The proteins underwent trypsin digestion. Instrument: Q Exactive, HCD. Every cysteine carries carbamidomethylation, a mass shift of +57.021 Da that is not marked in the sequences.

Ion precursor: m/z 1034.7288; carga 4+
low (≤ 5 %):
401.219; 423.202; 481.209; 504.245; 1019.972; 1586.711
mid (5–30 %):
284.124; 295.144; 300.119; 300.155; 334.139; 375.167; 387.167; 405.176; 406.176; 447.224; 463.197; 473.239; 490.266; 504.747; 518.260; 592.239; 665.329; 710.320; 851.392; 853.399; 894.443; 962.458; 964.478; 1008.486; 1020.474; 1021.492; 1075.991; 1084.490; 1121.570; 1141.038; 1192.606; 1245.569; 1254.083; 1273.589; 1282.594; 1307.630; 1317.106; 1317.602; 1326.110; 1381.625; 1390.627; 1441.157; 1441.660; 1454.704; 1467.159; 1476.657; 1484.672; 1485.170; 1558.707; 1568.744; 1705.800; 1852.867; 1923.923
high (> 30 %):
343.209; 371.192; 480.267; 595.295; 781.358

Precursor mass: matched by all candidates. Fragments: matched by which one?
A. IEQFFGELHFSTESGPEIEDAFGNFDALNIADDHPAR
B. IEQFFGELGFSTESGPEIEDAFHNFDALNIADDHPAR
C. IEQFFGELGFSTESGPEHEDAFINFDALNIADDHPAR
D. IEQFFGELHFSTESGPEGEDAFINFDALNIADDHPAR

B
Totals of matched b and y ions: 19 for A, 34 for B, 27 for C and 19 for D.

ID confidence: secure, 99%
Peaks accounted for: 343.209 is y3; 480.267 is y4; 595.295 is y5; 710.320 is y6; 781.358 is y7; 894.443 is y8; 1008.486 is y9; 504.747 is y9²⁺; 1121.570 is y10; 1192.606 is y11; 1307.630 is y12; 1454.704 is y13; 1568.744 is y14; 1705.800 is y15; 853.399 is y15²⁺; 1852.867 is y16; 1923.923 is y17; 962.458 is y17²⁺; 1019.972 is y18²⁺; 1084.490 is y19²⁺; 1141.038 is y20²⁺; 1254.083 is y22²⁺; 1282.594 is y23²⁺; 1326.110 is y24²⁺; 1390.627 is y25²⁺; 1441.157 is y26²⁺; 1484.672 is y27²⁺; 1586.711 is y29²⁺; 371.192 is b3; 518.260 is b4; 665.329 is b5; 851.392 is b7; 964.478 is b8; 1021.492 is b9; 1245.569 is y22-NH3²⁺; 1273.589 is y23-H2O²⁺; 1317.106 is y24-H2O²⁺; 1317.602 is y24-NH3²⁺; 1381.625 is y25-H2O²⁺; 490.266 is a4; 284.124 is internal GPE; 295.144 is internal FF; 300.155 is internal GEL; 334.139 is internal FGE; 387.167 is internal EQF-H2O; 405.176 is internal EQF; 423.202 is internal QFF; 447.224 is internal FGEL; 481.209 is internal FFGE; 1020.474 is y18²⁺ iso1; 1441.660 is y26²⁺ iso1; 1485.170 is y27²⁺ iso1